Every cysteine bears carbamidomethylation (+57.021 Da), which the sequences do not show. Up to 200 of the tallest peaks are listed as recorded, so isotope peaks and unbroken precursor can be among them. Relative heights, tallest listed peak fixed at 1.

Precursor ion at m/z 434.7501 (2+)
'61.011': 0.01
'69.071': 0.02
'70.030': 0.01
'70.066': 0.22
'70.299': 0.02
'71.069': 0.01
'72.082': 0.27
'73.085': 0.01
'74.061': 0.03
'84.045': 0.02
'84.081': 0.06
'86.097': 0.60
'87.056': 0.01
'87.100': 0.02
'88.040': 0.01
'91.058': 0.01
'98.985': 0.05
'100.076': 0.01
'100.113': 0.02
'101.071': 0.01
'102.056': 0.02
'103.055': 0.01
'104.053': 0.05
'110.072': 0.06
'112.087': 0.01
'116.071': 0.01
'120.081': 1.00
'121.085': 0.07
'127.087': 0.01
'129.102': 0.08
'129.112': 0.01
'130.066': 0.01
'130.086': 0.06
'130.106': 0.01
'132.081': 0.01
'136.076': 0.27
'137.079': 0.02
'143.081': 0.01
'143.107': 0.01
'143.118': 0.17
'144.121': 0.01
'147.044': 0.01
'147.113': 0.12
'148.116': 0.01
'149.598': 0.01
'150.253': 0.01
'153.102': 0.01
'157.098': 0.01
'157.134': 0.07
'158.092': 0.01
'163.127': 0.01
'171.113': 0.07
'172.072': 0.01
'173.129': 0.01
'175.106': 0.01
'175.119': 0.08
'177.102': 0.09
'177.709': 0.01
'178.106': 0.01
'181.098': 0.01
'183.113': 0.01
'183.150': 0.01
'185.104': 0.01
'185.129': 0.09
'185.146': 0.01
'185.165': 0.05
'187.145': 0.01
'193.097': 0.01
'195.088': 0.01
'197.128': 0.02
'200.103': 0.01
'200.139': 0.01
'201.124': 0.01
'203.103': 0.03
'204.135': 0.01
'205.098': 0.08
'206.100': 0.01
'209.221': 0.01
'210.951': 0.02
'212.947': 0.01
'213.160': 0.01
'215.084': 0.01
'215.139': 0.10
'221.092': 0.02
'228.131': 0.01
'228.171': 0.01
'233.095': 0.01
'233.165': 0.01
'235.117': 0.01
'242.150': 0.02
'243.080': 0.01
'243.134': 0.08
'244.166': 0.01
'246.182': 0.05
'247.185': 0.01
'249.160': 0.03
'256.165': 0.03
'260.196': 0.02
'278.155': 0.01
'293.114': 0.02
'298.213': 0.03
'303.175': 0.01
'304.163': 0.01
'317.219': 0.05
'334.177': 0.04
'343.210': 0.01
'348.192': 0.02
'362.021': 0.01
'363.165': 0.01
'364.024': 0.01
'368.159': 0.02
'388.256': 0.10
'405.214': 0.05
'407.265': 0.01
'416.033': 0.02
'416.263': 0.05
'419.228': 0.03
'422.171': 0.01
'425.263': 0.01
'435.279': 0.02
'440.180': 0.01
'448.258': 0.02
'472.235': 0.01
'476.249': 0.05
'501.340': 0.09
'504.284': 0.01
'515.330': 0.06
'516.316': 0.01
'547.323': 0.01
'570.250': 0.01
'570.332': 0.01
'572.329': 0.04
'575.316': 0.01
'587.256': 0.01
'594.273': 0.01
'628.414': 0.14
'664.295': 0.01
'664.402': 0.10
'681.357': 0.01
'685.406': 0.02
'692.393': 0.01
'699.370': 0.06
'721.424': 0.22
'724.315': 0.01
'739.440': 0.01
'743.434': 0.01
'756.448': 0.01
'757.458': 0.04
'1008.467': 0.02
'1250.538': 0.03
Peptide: FGYLAAVK [99%]
Mods: none
Theoretical neutral mass: 867.4854 Da
Error: +0.2 ppm
Matched intensity: 65%
Bond coverage: 7 of 7
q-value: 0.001
What each peak is: F immonium 120.081, L/I immonium 86.097, Y immonium 136.076, V immonium 72.082, y7 721.424, internal AV-CO 143.118, y1 147.113, y4 388.256, y6 664.402, internal LA 185.129, y5 501.340, a2 177.102, y1-H2O 129.102, b2 205.098, internal LA-CO 157.134, internal AV 171.113, F immonium M+1 121.085, K-NH3 immonium 84.081, y1-NH3 130.086, y3 317.219, internal GYLA 405.214, y2 246.182, internal GYL 334.177, internal LAA 256.165, internal YLAA 419.228, internal YLA 348.192, b3 368.159, internal GY 221.092, L/I immonium M+1 87.100, Y immonium M+1 137.079, internal AAV 242.150, internal AV-CO M+1 144.121, a2 M+1 178.106, internal AA 143.081, b2 M+1 206.100, y2-H2O 228.171, y2 M+1 247.185, y1 M+1 148.116, internal GY-CO 193.097, V immonium M+1 73.085

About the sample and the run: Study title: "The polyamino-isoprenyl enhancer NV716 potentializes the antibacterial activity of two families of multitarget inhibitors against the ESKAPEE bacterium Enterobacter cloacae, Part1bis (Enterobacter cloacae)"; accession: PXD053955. Organism(s): Enterobacter cloacae. Sample conditions: strain: ATCC 23355; material: cell lysate; extract: streptavidin enrichment of click-labelled proteins. Protease for the digest: trypsin. The measurements were made on Q Exactive Plus. Multiply charged fragments may be listed at their singly charged m/z, since the data were charge-deconvoluted.